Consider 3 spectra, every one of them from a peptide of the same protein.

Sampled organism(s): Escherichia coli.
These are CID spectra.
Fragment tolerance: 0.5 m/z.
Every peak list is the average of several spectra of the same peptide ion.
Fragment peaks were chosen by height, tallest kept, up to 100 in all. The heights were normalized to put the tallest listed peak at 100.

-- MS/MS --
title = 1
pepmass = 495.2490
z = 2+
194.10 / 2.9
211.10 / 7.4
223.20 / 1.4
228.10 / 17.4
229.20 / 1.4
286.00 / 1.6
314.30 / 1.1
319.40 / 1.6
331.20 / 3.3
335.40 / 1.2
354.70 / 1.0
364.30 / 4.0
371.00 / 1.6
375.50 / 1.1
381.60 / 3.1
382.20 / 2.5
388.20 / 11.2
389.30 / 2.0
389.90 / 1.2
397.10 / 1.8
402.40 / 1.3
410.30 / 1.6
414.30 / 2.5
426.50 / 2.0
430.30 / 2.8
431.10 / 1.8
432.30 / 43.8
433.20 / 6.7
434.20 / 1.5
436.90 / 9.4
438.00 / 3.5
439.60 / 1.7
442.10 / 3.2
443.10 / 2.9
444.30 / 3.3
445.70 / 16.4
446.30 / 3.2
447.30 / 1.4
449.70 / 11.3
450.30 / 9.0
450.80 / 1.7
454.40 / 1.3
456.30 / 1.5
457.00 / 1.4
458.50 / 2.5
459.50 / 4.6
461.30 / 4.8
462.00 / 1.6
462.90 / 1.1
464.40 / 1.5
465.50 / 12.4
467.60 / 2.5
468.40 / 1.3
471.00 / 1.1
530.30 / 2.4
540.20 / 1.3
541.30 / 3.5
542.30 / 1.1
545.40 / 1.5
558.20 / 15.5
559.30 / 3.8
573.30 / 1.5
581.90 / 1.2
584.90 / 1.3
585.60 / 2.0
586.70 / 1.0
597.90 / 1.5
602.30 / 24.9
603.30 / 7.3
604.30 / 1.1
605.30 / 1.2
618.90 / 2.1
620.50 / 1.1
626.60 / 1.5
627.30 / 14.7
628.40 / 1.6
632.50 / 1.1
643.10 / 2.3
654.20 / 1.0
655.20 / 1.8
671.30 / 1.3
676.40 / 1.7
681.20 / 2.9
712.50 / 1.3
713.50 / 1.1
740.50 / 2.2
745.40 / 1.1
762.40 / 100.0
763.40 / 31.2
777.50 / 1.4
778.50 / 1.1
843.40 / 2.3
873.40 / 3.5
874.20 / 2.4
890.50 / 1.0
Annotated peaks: 211.10 -> b2-NH3, 228.10 -> b2, 388.20 -> b3, 389.30 -> b3 13C, 432.30 -> y4, 433.20 -> y4 13C, 445.70 -> y8++, 530.30 -> a5, 541.30 -> b5-NH3, 542.30 -> b5-NH3 13C, 558.20 -> b5, 559.30 -> b5 13C, 602.30 -> y6, 603.30 -> y6 13C, 627.30 -> a6, 762.40 -> y7, 763.40 -> y7 13C, 843.40 -> b8, 873.40 -> y8-NH3
Proposed peptide: VQC[Carbamidomethyl]GIPGMK - 99%

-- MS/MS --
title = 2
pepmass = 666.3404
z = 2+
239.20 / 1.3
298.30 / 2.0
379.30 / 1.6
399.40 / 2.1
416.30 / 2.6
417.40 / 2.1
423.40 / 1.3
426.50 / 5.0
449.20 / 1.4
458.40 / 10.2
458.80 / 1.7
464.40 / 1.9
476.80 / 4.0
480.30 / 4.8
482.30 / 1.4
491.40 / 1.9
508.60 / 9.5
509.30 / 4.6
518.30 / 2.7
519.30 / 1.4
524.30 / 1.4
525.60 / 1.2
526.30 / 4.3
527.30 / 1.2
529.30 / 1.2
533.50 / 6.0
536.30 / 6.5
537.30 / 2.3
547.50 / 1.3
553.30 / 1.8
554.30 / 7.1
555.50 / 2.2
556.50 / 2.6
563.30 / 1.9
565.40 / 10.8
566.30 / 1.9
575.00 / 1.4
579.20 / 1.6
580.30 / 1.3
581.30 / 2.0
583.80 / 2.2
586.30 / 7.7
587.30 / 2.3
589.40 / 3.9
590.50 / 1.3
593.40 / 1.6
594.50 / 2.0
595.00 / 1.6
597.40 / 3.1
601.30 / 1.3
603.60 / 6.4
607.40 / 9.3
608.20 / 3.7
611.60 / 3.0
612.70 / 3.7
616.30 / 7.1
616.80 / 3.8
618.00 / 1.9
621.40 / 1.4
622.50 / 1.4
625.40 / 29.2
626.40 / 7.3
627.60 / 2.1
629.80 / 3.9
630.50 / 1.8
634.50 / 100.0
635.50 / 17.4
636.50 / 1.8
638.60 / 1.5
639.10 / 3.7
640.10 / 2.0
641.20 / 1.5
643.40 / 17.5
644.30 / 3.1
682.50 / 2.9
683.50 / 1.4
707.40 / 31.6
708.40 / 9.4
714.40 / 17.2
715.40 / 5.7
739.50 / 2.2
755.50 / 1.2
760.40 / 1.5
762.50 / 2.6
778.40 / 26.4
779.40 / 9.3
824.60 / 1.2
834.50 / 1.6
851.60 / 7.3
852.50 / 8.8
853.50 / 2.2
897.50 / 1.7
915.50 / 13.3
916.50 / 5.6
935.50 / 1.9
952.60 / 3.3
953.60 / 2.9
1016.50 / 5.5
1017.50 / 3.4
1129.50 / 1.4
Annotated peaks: 298.30 -> b3-H2O, 399.40 -> b4-H2O, 458.40 -> y9++, 480.30 -> y4, 508.60 -> y10++, 526.30 -> a5, 536.30 -> b5-H2O, 554.30 -> b5, 565.40 -> y11++, 597.40 -> a6, 607.40 -> b6-H2O, 625.40 -> b6, 626.40 -> b6 13C, 682.50 -> b7, 683.50 -> b7 13C, 707.40 -> y7, 708.40 -> y7 13C, 739.50 -> b8, 778.40 -> y8, 779.40 -> y8 13C, 852.50 -> b9, 853.50 -> b9 13C, 915.50 -> y9, 916.50 -> y9 13C, 1016.50 -> y10, 1017.50 -> y10 13C
Proposed peptide: TTLTHAGGITGM[Oxidation]R - 99%

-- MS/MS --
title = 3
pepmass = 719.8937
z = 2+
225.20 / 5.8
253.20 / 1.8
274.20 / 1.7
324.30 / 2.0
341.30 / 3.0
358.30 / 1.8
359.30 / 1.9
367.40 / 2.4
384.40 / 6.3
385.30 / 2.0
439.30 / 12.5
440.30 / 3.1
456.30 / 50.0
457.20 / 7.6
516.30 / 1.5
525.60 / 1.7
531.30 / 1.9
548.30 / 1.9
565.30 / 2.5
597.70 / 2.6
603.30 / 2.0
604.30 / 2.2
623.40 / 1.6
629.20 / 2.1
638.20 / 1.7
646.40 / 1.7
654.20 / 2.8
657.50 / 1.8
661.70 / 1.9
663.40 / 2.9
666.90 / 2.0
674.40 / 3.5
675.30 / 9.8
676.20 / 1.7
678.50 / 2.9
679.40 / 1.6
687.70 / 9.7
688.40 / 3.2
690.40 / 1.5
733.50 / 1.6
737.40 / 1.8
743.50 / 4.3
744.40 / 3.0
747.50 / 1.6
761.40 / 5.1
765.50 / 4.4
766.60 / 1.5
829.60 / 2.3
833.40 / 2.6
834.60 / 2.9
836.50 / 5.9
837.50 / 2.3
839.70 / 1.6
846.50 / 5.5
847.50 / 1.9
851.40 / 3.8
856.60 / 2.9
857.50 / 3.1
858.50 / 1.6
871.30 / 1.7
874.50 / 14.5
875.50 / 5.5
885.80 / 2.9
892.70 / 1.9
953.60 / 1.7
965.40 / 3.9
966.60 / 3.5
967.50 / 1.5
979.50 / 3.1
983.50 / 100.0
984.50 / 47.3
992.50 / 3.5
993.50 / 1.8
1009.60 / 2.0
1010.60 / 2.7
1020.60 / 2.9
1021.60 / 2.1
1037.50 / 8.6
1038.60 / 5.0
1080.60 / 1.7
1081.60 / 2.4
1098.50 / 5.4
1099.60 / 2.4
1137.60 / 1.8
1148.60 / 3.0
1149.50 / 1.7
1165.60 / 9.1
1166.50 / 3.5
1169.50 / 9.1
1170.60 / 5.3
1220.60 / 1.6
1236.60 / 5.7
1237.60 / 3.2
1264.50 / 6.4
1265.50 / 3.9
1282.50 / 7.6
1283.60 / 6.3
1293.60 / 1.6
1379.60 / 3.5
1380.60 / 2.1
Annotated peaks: 274.20 -> y2, 324.30 -> b3-NH3, 341.30 -> b3, 439.30 -> b4-NH3, 440.30 -> b4-NH3 13C, 456.30 -> b4, 457.20 -> b4 13C, 565.30 -> y4, 603.30 -> b5, 674.40 -> b6, 678.50 -> y5, 679.40 -> y5 13C, 761.40 -> b7, 765.50 -> y6, 766.60 -> y6 13C, 836.50 -> y7, 837.50 -> y7 13C, 846.50 -> a8, 857.50 -> b8-NH3, 858.50 -> b8-NH3 13C, 874.50 -> b8, 875.50 -> b8 13C, 983.50 -> y8, 984.50 -> y8 13C, 1020.60 -> b9-NH3, 1021.60 -> b9-NH3 13C, 1037.50 -> b9, 1038.60 -> b9 13C, 1081.60 -> y9-NH3, 1098.50 -> y9, 1099.60 -> y9 13C, 1148.60 -> b10-NH3, 1149.50 -> b10-NH3 13C, 1165.60 -> b10, 1166.50 -> b10 13C, 1169.50 -> y10, 1170.60 -> y10 13C
Proposed peptide: RIADFASLYQVR - 99%

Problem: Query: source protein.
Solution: Starvation-sensing protein RspA (rspA, P38104).

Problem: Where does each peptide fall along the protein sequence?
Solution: VQCGIPGMK (148-156), TTLTHAGGITGMR (286-298), RIADFASLYQVR (299-310).

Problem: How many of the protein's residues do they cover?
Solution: Coverage by residue: 34 of 404 (8%).